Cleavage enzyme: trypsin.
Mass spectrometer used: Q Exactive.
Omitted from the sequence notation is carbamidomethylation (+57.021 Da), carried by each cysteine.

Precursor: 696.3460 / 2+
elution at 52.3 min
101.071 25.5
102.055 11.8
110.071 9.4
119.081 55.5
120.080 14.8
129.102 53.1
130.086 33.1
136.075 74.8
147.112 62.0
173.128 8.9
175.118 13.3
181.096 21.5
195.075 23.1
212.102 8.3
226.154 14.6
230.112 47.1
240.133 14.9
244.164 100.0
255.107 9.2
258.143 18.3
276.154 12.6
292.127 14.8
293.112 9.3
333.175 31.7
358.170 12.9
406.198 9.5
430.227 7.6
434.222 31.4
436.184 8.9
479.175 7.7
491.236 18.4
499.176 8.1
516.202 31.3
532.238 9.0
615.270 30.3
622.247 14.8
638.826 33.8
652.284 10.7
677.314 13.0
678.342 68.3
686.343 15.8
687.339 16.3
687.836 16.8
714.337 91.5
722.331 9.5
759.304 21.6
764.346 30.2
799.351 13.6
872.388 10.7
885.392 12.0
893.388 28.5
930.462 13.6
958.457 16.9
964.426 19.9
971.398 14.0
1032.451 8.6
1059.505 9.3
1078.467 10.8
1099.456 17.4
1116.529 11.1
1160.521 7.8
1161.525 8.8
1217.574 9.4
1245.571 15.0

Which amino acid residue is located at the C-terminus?
K (lysine).

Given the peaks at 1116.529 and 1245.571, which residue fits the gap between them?
Spacing 129.042 -> glutamate (E), residue mass 129.043.

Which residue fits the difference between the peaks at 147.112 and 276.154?
The distance between the peaks is 129.042, which fits the residue mass of glutamate (E), 129.043.

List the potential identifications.
#1 DREDVVPFTGEK | 0.99

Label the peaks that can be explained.
714.337 b6, 678.342 y6, 147.112 y1, 129.102 y1-H2O, 638.826 y11^2+, 130.086 y1-NH3, 333.175 y3, 434.222 y4, 516.202 b4, 615.270 b5, 258.143 y2-H2O, 958.457 b8, 687.836 precursor-H2O^2+ isotope, 687.339 precursor-H2O^2+, 686.343 a6, 1245.571 b11, 120.080 immonium F, 930.462 a8, 276.154 y2, 102.055 immonium E, 1116.529 b10, 406.198 b7^2+, 1217.574 a11, 1059.505 b9, 255.107 b2-NH3, 532.238 int PFTGE, 499.176 b4-NH3, 430.227 y8-NH3^2+
Further peaks fit a co-eluting peptide: LSNNAESWGMQR/2 at m/z 696.82, with 175.118 y1, 491.236 y4, 677.314 y5, 764.346 y6, 893.388 y7, 964.426 y8, 1078.467 y9